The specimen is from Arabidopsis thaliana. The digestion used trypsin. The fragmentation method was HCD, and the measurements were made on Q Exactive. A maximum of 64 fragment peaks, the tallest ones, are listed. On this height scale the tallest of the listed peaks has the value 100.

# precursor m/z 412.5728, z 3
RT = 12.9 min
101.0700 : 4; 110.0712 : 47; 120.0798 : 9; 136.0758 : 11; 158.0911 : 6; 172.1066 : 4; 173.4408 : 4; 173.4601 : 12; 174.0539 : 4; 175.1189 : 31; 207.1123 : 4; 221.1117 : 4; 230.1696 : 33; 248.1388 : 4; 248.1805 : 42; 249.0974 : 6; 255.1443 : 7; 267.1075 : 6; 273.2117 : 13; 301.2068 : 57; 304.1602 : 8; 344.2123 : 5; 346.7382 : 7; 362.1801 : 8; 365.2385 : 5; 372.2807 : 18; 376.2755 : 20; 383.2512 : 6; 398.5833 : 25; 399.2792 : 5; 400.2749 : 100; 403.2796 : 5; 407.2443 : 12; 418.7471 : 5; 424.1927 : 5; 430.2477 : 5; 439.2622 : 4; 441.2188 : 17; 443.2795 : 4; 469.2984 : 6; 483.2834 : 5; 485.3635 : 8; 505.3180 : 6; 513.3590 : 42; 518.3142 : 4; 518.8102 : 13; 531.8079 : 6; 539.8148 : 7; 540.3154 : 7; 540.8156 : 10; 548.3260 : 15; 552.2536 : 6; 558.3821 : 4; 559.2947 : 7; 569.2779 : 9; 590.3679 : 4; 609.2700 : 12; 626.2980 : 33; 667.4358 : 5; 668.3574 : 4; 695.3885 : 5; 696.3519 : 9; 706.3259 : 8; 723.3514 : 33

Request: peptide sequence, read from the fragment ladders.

At charge 3+, a precursor m/z of 412.5728 gives a neutral mass of 1234.697 Da.

The y ladder begins at 19.018 (water plus a proton) and is read from the C-terminus:
y1 175.1189: +156.1011 = R
y2 304.1602: +129.0413 = E
y3 441.2188: +137.0586 = H
y4 569.2779: +128.0591 = Q
y5 626.2980: +57.0201 = G
y6 723.3514: +97.0534 = P
What is left from the last y ion to MH+: 512.35 = unidentified residues

b series, reading in from the N-terminus, initial value a proton (1.007):
b1 301.2068: +300.1995 = A with the terminal +229.16
b2 400.2749: +99.0681 = V
b3 513.3590: +113.0841 = L/I
b5 667.4358: +154.0768 = a mass that would fit G + P

The match is (+229.16)-AVLPGQHER (calculated mass 1234.699 Da). Telling L from I takes more than these masses.

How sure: 99%
Explained peaks: 101.0700: imm(Q); 110.0712: imm(H); 158.0911: y1-NH3; 175.1189: y1; 221.1117: y3 2+; 230.1696: whole tag; 249.0974: HE-H2O internal; 267.1075: HE internal; 273.2117: a1; 301.2068: b1; 304.1602: y2; 362.1801: y6 2+; 372.2807: a2; 400.2749: b2; 424.1927: y3-NH3; 441.2188: y3; 485.3635: a3; 513.3590: b3; 552.2536: y4-NH3; 569.2779: y4; 609.2700: y5-NH3; 626.2980: y5; 667.4358: b5; 706.3259: y6-NH3; 723.3514: y6